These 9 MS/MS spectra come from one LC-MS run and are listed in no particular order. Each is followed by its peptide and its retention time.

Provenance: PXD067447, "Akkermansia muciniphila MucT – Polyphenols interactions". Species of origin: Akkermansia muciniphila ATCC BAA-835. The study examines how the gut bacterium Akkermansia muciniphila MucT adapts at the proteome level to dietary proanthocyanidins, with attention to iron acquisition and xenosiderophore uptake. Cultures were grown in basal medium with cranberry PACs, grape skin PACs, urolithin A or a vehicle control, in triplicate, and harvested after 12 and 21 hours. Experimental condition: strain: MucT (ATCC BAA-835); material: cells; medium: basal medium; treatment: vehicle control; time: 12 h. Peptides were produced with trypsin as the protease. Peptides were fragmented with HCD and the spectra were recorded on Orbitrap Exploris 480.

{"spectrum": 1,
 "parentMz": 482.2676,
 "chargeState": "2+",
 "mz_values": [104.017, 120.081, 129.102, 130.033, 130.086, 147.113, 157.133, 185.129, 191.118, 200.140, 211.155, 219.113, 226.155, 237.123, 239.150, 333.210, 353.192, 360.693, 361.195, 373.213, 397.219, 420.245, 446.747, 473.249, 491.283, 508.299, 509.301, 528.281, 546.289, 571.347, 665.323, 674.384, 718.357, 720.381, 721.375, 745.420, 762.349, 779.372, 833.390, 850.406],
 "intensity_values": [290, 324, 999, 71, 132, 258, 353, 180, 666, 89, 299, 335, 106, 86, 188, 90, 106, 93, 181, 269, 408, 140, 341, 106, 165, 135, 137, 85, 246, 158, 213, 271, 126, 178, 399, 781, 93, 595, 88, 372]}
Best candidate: AFAKENGVK [99%]
Interpreted peaks:
ion	m/z
y1-H2O	129.102
y7	745.420
a2	191.118
y8²⁺	446.747
b2	219.113
immonium F	120.081
y6	674.384
y7²⁺	373.213
y1	147.113
y5	546.289
y1-NH3	130.086
b7	718.357
y5-H2O	528.281
RT (min): 7.8

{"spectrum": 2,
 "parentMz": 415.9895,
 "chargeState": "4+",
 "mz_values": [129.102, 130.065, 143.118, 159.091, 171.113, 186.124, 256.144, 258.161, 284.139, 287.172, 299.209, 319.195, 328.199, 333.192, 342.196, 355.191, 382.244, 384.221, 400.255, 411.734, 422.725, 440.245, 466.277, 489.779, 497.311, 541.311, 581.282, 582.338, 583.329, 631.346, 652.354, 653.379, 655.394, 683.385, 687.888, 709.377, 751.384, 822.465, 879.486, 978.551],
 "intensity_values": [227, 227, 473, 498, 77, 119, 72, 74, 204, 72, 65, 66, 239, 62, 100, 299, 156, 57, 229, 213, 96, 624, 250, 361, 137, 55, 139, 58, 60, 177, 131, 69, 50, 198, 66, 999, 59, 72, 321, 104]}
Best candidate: TGKLPWVGIGWYRK [99%]
Interpreted peaks:
ion	m/z
y5	709.377
y7²⁺	440.245
immonium W	159.091
int GI-CO	143.118
y8²⁺	489.779
y7	879.486
y5²⁺	355.191
y3	466.277
b4	400.255
y1-H2O	129.102
y6²⁺	411.734
int PW	284.139
b6	683.385
y10²⁺	631.346
b4-H2O	382.244
b5	497.311
y4	652.354
int GK	186.124
y8	978.551
b6²⁺	342.196
int GI	171.113
int PW-CO	256.144
y6	822.465
b3	287.172
y11²⁺	687.888
int GKL	299.209
b6-H2O²⁺	333.192
a6	655.394
RT (min): 31.6

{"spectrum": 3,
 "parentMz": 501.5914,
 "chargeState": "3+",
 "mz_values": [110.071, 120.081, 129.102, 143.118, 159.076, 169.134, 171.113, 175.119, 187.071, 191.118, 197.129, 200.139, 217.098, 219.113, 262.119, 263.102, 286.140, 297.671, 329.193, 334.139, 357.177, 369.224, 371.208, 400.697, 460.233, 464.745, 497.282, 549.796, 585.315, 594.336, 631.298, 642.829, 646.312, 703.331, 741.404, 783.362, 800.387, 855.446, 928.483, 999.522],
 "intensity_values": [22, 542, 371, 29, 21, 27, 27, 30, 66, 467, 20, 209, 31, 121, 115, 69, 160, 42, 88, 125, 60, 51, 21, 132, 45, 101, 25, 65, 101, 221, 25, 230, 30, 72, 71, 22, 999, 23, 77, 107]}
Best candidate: AFDAVAKPGWMPGR [99%]
Interpreted peaks:
ion	m/z
y7	800.387
immonium F	120.081
a2	191.118
y12²⁺	642.829
int AK	200.139
int DAV	286.140
y7²⁺	400.697
b3	334.139
b2	219.113
y9	999.522
y8²⁺	464.745
y11²⁺	585.315
y3	329.193
y8	928.483
y6	703.331
int FD	263.102
int DA	187.071
y10²⁺	549.796
int DAVA	357.177
y4	460.233
y1	175.119
y5	646.312
int AV-CO	143.118
int AV	171.113
y7-NH3	783.362
int DA-CO	159.076
Apparently also in the isolation window: FNFPQPPR, charge 2, m/z 501.76; its peaks: b2 262.119, y3 369.224, y4 497.282, y5 594.336, y6 741.404, y7 855.446
RT (min): 27.6

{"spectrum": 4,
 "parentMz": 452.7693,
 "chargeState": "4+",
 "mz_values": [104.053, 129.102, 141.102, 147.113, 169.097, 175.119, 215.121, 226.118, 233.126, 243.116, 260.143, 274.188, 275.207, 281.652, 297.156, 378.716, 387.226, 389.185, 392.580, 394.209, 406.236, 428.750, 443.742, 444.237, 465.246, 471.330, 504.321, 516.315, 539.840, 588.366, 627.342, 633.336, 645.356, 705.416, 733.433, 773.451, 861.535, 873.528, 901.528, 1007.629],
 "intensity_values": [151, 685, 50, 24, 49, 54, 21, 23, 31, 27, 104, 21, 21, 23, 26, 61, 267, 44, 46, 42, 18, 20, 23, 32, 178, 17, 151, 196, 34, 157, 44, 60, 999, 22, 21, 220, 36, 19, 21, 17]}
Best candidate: APQPAPAPAPSRPVPVKK [99%]
Interpreted peaks:
ion	m/z
y1-H2O	129.102
b5	465.246
y11²⁺	588.366
y9²⁺	504.321
b7	633.336
a2	141.102
b2	169.097
y11³⁺	392.580
b4	394.209
y10²⁺	539.840
b3	297.156
y1	147.113
y2	275.207
y4	471.330
y9	1007.629
Apparently also in the isolation window: MKEEIVR, charge 2, m/z 452.75; its peaks: y1 175.119, b2 260.143, y2 274.188, b3 389.185, y4 516.315, y5 645.356, y6 773.451
RT (min): 9.8

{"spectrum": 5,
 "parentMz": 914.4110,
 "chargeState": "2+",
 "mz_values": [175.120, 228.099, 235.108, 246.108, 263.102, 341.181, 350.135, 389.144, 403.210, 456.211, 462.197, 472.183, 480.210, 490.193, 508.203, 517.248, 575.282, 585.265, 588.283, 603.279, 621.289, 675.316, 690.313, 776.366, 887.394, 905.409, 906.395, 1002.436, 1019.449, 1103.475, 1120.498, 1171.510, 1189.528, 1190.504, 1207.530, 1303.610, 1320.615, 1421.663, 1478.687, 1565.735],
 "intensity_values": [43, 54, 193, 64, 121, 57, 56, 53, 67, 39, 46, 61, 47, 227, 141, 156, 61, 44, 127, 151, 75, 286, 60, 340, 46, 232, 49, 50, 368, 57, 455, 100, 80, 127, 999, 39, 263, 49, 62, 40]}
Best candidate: DFSGTLSTNETSANNNR [99%]
Interpreted peaks:
ion	m/z
y11	1207.530
y10	1120.498
y9	1019.449
y7	776.366
y6	675.316
y12	1320.615
y8	905.409
b5-H2O	490.193
a2	235.108
y4	517.248
b6-H2O	603.279
b5	508.203
y11-NH3	1190.504
y5	588.283
b2	263.102
y11-H2O	1189.528
b6	621.289
y3	403.210
int SGT	246.108
y14	1478.687
b7-H2O	690.313
y10-NH3	1103.475
b3	350.135
int SGT-H2O	228.099
b4-H2O	389.144
y13	1421.663
a5	480.210
y8-H2O	887.394
y1	175.120
RT (min): 19.4

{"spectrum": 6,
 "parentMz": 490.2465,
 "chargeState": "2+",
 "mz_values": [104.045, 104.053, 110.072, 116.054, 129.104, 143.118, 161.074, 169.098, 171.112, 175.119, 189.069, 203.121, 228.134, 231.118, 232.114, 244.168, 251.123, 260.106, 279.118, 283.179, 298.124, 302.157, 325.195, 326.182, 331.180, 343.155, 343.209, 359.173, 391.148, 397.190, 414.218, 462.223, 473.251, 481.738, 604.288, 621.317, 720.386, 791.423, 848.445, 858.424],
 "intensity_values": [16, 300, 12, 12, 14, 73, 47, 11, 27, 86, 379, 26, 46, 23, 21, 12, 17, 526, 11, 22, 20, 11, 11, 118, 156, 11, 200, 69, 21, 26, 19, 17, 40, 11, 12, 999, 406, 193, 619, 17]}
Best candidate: MGAVMFPAR [99%]
Interpreted peaks:
ion	m/z
y5	621.317
y8	848.445
b3	260.106
y6	720.386
b2	189.069
immonium M	104.053
y3	343.209
y7	791.423
a4	331.180
y3-NH3	326.182
y1	175.119
int AV-CO	143.118
b4	359.173
a2	161.074
int GAV	228.134
y4-NH3	473.251
int AV	171.112
int VM-CO	203.121
int VM	231.118
a3	232.114
int MF-CO	251.123
y5-NH3	604.288
int PA	169.098
int MF	279.118
RT (min): 25.7

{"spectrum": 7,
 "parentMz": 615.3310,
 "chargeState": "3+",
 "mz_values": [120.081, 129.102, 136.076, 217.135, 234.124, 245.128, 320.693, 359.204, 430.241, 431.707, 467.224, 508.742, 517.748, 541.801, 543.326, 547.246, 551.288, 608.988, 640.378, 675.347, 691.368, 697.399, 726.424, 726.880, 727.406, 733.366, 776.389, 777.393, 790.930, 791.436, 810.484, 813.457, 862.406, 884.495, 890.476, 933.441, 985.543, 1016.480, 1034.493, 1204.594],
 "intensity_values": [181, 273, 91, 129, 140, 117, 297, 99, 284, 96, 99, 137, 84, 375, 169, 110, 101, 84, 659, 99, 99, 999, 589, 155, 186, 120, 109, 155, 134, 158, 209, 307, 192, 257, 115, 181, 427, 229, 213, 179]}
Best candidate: TQRFEAEATLGPLASPR [90%]
Interpreted peaks:
ion	m/z
y7	697.399
y6	640.378
y6²⁺	320.693
y4	430.241
b9-H2O	1016.480
b9	1034.493
y8	810.484
b7	862.406
immonium F	120.081
b8	933.441
b11	1204.594
y5	543.326
b9-H2O²⁺	508.742
b6	733.366
y3	359.204
b8²⁺	467.224
b7²⁺	431.707
b9²⁺	517.748
RT (min): 26.8

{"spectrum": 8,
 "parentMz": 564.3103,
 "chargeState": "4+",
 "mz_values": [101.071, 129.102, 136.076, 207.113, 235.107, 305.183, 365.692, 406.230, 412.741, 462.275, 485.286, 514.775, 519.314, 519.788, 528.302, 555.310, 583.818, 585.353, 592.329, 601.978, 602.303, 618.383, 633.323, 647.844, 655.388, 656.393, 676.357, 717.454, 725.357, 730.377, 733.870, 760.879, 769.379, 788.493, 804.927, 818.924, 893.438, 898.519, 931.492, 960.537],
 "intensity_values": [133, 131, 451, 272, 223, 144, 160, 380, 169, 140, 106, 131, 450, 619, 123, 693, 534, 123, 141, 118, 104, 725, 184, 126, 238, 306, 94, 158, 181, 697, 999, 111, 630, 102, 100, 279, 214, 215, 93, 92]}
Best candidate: RPVSRLDVDQQGDAVVITTGK [99%]
Interpreted peaks:
ion	m/z
b13²⁺	733.870
y6	618.383
b9²⁺	519.788
b10²⁺	583.818
y5	519.314
y4	406.230
b15²⁺	818.924
b13-NH3²⁺	725.357
b7²⁺	412.741
y7	717.454
y3	305.183
b8²⁺	462.275
immonium Q	101.071
y1-H2O	129.102
b11²⁺	647.844
b14-NH3²⁺	760.879
y8	788.493
b12²⁺	676.357
y10	960.537
RT (min): 20.9

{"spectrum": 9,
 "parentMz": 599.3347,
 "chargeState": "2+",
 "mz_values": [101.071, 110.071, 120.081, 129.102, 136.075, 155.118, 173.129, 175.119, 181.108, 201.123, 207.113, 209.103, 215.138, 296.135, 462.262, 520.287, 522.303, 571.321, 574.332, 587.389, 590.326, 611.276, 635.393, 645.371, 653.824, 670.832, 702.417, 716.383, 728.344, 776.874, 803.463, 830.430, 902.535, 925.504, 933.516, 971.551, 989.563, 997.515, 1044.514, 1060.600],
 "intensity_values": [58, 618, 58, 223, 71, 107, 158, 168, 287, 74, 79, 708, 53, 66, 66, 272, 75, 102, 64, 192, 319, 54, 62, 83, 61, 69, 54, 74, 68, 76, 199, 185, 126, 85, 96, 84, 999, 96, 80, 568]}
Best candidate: HASVTDLLSVR [99%]
Interpreted peaks:
ion	m/z
y9	989.563
b2	209.103
immonium H	110.071
y10	1060.600
prec-H2O²⁺	590.326
a2	181.108
y7	803.463
y5	587.389
y1	175.119
int VT-CO	173.129
y8	902.535
y9-H2O	971.551
int VT	201.123
b3	296.135
y6	702.417
b6	611.276
RT (min): 27.4